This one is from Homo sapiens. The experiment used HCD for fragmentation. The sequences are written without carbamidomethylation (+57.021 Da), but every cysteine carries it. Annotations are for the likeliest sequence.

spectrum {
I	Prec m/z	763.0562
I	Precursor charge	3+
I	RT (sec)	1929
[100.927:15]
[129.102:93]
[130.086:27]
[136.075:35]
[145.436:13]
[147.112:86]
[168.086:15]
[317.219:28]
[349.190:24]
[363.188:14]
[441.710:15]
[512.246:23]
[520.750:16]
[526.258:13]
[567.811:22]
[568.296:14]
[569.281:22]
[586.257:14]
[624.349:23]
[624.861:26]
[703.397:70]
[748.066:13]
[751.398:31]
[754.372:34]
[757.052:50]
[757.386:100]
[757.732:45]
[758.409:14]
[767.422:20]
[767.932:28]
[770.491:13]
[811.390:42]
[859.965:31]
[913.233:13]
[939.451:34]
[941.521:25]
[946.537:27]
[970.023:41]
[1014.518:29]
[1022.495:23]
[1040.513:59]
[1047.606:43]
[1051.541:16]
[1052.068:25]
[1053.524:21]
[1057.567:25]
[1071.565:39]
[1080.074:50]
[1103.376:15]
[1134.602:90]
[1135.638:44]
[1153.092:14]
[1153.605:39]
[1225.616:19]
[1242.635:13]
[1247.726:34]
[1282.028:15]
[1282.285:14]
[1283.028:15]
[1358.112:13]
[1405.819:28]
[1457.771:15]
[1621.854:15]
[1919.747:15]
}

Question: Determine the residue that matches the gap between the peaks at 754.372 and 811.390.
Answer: The separation is 57.018, consistent with glycine (G) at residue mass 57.021.

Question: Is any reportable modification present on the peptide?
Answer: No modification to report.

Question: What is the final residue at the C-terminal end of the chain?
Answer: K, lysine.

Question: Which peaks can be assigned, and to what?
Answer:
ion	m/z
y1 +K	147.112
y3 +GI	317.219
y7	703.397
y9 +DK	946.537
y11 +ST	1134.602
y11^2	567.811
y12^2 +L	624.349
y16^2	767.422
y18^2 +GQ	859.965
y21^2 +YGY	1051.541
b3 +KGY	349.190
b5 +GY	569.281
b7 +GQ	754.372
b8 +G	811.390
b9^2 +A	441.710
b10 +G	939.451
b11^2 +T	520.750
y1-18	129.102
y1-17	130.086
y16-18^2	758.409
b11-18	1022.495
b12-18^2	568.296
prec-18^3	757.052
prec-17^3	757.386
Y immonium	136.075

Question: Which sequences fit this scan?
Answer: KGYGYGQGAGTLSTDKGESLGIK 0.99

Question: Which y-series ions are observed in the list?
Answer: y1, y3, y7, y9, y11, y12, y16, y18 and y21.

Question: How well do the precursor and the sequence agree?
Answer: By calculation the m/z is 763.0570, which means an error of -1.1 ppm.

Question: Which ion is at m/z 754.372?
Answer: m/z 754.372 represents b7, namely the first 7 residues (KGYGYGQ), charge 1+.

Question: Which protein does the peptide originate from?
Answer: Cysteine and glycine-rich protein 1 (CSRP1, P21291), residues 69 to 91.